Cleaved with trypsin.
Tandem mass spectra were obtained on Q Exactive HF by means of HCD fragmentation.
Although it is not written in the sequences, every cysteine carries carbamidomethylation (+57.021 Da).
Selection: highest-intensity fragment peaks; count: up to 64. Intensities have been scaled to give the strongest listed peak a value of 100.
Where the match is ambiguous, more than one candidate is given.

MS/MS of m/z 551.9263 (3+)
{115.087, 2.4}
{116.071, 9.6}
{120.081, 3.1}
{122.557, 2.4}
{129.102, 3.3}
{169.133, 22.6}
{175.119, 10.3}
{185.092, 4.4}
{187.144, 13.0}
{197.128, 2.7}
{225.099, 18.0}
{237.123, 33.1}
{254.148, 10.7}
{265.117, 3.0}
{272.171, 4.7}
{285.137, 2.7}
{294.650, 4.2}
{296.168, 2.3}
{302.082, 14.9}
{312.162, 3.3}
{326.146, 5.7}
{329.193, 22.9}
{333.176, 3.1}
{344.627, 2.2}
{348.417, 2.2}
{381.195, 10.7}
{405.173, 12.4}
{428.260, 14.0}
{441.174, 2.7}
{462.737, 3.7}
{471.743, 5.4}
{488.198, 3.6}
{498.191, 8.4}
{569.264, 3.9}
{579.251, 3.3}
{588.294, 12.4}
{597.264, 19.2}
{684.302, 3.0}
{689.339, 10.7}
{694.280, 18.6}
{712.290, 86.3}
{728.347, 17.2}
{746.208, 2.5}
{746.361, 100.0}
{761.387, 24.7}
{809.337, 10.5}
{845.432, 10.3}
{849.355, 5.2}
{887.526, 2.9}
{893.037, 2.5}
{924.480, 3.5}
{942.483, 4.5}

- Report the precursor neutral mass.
  It comes to 1652.757 Da, via (m/z − 1.00728) × 3.

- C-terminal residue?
  Residue: arginine (R).

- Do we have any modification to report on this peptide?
  Negative.

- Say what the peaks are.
  746.361 -> y(7) | 712.290 -> b(7) | 329.193 -> y(3) | 169.133 -> PV-CO internal | 597.264 -> b(6) | 694.280 -> b(7)-H2O | 225.099 -> b(2) | 728.347 -> y(7)-H2O | 428.260 -> y(4) | 405.173 -> b(8)^2 | 588.294 -> y(5) | 254.148 -> PVG internal | 689.339 -> y(6) | 809.337 -> b(8) | 175.119 -> y(1) | 845.432 -> y(8) | 498.191 -> b(5) | 326.146 -> b(3) | 471.743 -> y(9)^2 | 272.171 -> y(2) | 942.483 -> y(9) | 294.650 -> y(5)^2 | 569.264 -> a(6) | 462.737 -> y(9)-H2O^2 | 924.480 -> y(9)-H2O | 579.251 -> b(6)-H2O | 312.162 -> y(3)-NH3 | 441.174 -> b(4) | 197.128 -> PV internal

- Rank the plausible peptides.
  SHTDGVDPVGTCVGPR
Probability: 0.99

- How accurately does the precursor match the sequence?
  The deviation from the calculated m/z of 551.9265 is -0.4 ppm.